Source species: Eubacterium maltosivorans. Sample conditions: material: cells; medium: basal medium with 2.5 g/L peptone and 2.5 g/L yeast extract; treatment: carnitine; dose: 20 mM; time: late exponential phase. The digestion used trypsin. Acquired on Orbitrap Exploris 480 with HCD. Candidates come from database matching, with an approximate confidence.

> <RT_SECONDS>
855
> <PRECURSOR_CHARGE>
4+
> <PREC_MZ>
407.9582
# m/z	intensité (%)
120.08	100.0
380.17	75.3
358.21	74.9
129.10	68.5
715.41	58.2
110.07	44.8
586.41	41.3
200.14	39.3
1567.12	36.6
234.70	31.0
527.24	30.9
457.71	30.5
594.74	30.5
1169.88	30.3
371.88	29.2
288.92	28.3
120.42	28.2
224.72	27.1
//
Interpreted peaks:
110.07 → immonium H
120.08 → immonium F
358.21 → y6++
380.17 → b5
457.71 → b10++
527.24 → b6
715.41 → y6
Top candidate: HGGGAFSGKDPTKVDR
Conf.: 60%